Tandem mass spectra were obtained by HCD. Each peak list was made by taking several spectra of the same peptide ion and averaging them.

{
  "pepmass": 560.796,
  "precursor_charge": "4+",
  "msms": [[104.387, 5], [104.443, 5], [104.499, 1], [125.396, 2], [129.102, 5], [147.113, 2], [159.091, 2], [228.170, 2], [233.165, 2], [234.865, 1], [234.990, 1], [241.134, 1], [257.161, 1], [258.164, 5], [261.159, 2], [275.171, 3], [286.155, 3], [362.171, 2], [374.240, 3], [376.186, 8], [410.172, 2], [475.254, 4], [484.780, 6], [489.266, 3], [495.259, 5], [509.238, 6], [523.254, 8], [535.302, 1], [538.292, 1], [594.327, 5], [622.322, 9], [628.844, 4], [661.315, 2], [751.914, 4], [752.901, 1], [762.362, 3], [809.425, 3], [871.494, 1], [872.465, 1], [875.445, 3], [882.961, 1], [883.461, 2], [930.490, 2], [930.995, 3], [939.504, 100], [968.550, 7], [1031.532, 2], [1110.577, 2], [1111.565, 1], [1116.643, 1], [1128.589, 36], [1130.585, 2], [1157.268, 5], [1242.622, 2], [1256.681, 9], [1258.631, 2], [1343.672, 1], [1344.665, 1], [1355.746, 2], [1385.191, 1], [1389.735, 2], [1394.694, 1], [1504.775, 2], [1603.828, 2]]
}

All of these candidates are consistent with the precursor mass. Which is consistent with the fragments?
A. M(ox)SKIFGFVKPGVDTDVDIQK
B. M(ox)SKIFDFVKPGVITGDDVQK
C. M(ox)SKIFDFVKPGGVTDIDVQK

B, i.e. M(ox)SKIFDFVKPGVITGDDVQK. Series b and y, matched ions: 5 for A, 16 for B and 13 for C.

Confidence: confident
Fragment assignments: 939.504 = y_17^2, 1128.589 = y_11, 1256.681 = y_12, 523.254 = int IFDF, 376.186 = int IFD, 509.238 = int FDFV, 129.102 = y_1-H2O, 628.844 = y_12^2, 751.914 = y_14^2, 275.171 = y_2, 489.266 = y_4, 875.445 = y_8, 762.362 = y_7, 809.425 = y_15^2, 374.240 = y_3, 930.995 = y_17-NH3^2, 261.159 = int IF, 147.113 = y_1, 1355.746 = y_13, 362.171 = int DFV, 233.165 = int IF-CO, 410.172 = int FDF, 1031.532 = y_10, 1110.577 = y_11-H2O, 930.490 = y_17-H2O^2, 661.315 = y_6, 883.461 = y_16^2 isotope, 228.170 = int VK, 257.161 = y_2-H2O, 882.961 = y_16^2, 1111.565 = y_11-NH3